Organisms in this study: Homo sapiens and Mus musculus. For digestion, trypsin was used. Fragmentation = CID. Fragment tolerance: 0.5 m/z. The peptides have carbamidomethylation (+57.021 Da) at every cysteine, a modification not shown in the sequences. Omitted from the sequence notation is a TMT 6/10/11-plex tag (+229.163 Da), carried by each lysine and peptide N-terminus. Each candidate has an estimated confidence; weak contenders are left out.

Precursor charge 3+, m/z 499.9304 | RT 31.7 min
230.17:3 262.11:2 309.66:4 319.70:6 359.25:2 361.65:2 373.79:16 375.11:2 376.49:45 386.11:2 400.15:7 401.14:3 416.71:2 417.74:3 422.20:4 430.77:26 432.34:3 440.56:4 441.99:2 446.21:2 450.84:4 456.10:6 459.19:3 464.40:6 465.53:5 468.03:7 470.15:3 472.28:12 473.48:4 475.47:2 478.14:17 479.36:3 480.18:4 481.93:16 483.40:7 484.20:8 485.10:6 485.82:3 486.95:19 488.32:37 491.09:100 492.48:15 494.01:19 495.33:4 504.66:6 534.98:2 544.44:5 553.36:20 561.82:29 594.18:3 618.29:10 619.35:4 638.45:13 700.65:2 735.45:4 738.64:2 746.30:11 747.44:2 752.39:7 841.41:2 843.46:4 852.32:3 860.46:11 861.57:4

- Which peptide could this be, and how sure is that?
  EQMQNFDK
Confidence: confident, 99%
Competing matches: -

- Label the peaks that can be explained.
  491.09 = y2; 638.45 = y3; 752.39 = y4; 618.29 = b3; 746.30 = b4; 373.79 = b4++; 860.46 = b5; 430.77 = b5++; 376.49 = y1 or y4++; 494.01 = p-H2O+++; 619.35 = b3 iso1; 747.44 = b4 iso1; 861.57 = b5 iso1

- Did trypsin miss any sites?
  Zero missed sites.